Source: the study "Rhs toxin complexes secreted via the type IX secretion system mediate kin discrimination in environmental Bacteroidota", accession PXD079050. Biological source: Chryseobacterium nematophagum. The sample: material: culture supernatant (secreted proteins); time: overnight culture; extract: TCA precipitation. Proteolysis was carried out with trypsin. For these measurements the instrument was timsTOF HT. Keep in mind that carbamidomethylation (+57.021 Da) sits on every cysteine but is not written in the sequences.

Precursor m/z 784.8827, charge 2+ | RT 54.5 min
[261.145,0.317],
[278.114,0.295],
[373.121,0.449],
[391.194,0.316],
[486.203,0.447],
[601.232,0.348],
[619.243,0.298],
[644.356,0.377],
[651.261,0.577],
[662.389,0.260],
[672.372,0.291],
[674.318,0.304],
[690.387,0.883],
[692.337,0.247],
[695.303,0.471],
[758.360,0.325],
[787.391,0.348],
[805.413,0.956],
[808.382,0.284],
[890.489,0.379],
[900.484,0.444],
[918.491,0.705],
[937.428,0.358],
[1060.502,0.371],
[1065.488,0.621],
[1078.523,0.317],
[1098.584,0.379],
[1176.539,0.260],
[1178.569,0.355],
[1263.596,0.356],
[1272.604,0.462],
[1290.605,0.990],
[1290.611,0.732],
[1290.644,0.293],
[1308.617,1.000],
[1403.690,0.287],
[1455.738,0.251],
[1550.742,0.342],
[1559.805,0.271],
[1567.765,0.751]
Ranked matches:
1) YNILQEIESMNSK [0.99]
Elemental formula: C67H109N17O24S; Backbone bonds with an ion: 6 of 12; Measured neutral mass: 1567.751 Da; Order not shown by the fragments: Y1-N2, E8-K13
Ions assigned: 695.30 -> y6, 808.38 -> y7, 937.43 -> y8, 1065.49 -> y9, 1178.57 -> y10, 278.11 -> b2, 391.19 -> b3